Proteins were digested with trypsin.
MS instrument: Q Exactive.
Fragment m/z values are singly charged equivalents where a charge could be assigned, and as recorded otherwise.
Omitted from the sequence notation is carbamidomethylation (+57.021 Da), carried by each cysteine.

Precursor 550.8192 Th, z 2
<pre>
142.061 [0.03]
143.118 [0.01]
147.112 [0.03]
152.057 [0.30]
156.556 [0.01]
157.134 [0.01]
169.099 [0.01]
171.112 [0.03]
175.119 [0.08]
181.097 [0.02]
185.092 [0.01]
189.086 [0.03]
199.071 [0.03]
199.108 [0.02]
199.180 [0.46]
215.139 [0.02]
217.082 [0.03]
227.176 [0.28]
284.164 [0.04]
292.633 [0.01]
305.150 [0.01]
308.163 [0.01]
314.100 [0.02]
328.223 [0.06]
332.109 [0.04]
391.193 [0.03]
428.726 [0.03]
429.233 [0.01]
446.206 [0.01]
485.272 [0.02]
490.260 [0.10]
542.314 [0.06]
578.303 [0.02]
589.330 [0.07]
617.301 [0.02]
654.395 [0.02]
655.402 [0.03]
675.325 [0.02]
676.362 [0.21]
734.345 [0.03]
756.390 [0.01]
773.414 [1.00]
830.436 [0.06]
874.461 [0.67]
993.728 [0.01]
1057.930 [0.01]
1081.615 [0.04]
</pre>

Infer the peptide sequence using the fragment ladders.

The precursor ion (m/z 550.8192, charge 2+) has a neutral mass of 1099.624 Da.

y fragments, read from the C-terminus, starting with one water and one proton (19.018):
y1 175.119: +156.101 = R
y3 391.193: +216.074 = maybe D + T, or E + S; order not shown
y4 490.260: +99.067 = V
y5 589.330: +99.070 = V
y6 676.362: +87.032 = S
y7 773.414: +97.052 = P
y8 874.461: +101.047 = T
Step from the final y ion to the whole peptide (MH+): 226.17 = maybe L/I + L/I

The b series goes from the N-terminus, and its starting value is a proton (1.007):
b2 227.176: +226.169 = maybe L/I + L/I
b3 328.223: +101.047 = T

Combined: [226.169 Da]TPSVV[216.074 Da]R. These steps give only the mass of each gap.

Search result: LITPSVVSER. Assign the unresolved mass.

226.169 Da is LI, whose residues add up to 226.168.
216.074 Da is SE, whose residues add up to 216.075.
The whole peptide comes to 1099.624 Da, against 1099.624 measured.

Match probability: 0.99
Fragment matches:
| m/z | ion |
|---|---|
| 175.119 | y1 |
| 391.193 | y3 |
| 490.260 | y4 |
| 589.330 | y5 |
| 676.362 | y6 |
| 773.414 | y7 |
| 874.461 | y8 |
| 227.176 | b2 |
| 328.223 | b3 |
| 756.390 | y7-NH3 |
| 428.726 | y8-H2O^2 |
| 485.272 | y9-H2O^2 |
| 199.180 | a2 |
| 171.112 | int(TP-CO) |
| 181.097 | int(TP-H2O) |
| 185.092 | int(PS) |
| 189.086 | int(SE-CO) |
| 199.071 | int(SE-H2O) |
| 199.108 | int(TP) |
| 215.139 | int(IT) |
| 217.082 | int(SE) |